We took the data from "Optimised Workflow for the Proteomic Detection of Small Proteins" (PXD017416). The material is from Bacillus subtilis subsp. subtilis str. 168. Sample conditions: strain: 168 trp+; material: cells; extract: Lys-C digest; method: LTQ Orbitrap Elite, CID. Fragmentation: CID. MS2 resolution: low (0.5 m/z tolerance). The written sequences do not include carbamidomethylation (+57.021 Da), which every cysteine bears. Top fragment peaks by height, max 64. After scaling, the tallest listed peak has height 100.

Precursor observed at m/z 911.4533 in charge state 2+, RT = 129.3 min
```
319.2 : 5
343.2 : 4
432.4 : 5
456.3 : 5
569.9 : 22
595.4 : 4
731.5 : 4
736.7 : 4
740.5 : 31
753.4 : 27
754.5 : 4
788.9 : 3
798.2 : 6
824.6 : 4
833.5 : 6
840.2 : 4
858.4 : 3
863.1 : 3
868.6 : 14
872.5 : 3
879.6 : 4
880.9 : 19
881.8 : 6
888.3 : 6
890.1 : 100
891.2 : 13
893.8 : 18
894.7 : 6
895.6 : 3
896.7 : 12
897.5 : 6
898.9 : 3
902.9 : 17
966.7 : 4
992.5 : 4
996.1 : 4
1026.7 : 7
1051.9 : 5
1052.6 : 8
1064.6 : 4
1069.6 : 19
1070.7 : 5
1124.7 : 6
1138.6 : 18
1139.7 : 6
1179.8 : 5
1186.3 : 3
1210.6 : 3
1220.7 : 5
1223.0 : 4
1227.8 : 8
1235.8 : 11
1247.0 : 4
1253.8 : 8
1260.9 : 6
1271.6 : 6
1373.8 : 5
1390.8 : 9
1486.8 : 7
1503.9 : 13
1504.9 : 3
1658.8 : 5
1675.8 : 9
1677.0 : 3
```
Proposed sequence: [Carbamyl]-LADILDGRGDGTYIGDK, probability 0.90
Modified residues: carbamylation on the N-terminus | Molecular formula: C77H124N22O29 | Calculated monoisotopic mass: 1820.8905 Da | Mass error: +0.9 ppm | Bonds covered: 12 of 16 | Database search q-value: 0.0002 | Protein's organism: Bacillus subtilis | Measured neutral mass: 1820.892 Da | Order not shown by the fragments: G7-G9, G11-T12, G15-D16
Annotated peaks:
y14++ 740.5
y7+ 753.4
y11++ 569.9
b10+ 1069.6
y11+ 1138.6
y8+ 868.6
b14+ 1503.9
y12-H2O+ 1235.8
b13+ 1390.8
b16+ 1675.8
b12+ 1227.8
b10-NH3+ 1052.6
y12+ 1253.8
b14-NH3+ 1486.8
y15++ 798.2
y16++ 833.5
y11+ 13C 1139.7
b16-NH3+ 1658.8
b10+ 13C 1070.7
y3+ 319.2
b4+ 456.3
y4+ 432.4
b13-NH3+ 1373.8
y5+ 595.4
y7+ 13C 754.5
y10-NH3+ 1064.6
b3+ 343.2
b8-H2O+ 879.6
b14+ 13C 1504.9
b12-NH3+ 1210.6
b16+ 13C 1677.0